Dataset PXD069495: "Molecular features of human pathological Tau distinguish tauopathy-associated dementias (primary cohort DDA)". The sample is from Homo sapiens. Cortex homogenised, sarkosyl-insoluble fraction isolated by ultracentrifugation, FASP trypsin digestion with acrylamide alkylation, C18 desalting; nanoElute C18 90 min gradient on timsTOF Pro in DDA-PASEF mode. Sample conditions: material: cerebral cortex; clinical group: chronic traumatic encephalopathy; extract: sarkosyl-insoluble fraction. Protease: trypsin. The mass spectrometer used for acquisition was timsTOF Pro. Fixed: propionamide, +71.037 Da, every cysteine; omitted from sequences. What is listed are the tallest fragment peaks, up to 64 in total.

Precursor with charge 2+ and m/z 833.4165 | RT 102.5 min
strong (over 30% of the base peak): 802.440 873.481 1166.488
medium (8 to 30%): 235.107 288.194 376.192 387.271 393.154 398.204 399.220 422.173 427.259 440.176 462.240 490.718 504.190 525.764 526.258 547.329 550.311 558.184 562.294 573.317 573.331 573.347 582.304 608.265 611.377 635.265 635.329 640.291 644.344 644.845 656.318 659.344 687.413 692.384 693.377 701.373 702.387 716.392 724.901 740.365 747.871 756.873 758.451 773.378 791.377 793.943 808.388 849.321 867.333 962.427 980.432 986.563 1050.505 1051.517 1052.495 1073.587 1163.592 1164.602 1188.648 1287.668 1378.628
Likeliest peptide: SGETEDTFIADLVVGL
Est. probability: 0.80
Could also be: anything else - 0.20
Measured neutral mass: 1664.818 Da
Fragment ions: 288.194 (y3) | 504.190 (b5) | 849.321 (b8-H2O) | 867.333 (b8) | 962.427 (b9-H2O) | 980.432 (b9) | 1166.488 (b11) | 1378.628 (b13)